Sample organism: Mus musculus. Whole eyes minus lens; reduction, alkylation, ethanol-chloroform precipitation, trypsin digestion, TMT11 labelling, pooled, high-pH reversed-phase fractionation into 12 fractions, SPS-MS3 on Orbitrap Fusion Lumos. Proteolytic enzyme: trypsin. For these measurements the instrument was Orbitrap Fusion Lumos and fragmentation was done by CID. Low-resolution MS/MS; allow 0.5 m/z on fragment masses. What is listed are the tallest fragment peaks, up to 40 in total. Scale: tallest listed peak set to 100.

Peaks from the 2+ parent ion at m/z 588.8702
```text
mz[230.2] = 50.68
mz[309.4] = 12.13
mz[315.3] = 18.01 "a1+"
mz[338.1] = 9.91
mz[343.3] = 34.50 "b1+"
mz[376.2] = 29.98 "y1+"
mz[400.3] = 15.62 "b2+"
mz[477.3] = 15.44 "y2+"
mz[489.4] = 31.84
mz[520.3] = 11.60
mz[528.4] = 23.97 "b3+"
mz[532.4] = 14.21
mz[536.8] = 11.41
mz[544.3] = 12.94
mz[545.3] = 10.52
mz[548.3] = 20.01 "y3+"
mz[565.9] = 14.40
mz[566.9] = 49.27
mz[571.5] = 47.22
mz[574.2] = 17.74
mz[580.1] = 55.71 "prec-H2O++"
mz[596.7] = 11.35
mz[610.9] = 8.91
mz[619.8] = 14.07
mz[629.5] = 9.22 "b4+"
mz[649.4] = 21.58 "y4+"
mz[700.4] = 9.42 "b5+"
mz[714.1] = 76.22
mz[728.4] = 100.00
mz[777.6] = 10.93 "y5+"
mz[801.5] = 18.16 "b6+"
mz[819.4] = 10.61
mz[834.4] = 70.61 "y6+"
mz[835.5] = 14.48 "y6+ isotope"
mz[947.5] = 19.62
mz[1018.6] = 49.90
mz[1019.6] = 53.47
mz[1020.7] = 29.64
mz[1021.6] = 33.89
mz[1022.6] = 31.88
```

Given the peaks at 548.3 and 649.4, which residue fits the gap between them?
Difference 101.1, in line with threonine (T) (residue mass 101.0).

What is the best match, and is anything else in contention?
{"[TMT6plex]-IGQTATK[TMT6plex]": 0.99}

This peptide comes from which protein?
Protein kinase C epsilon type (Prkce, P16054), residues 51 to 57.

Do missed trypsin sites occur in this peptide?
It has none.

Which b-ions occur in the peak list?
b1, b2, b3, b4, b5 and b6.

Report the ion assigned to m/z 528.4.
Identity of m/z 528.4: b3+ - the first 3 residues (IGQ), charge 1+.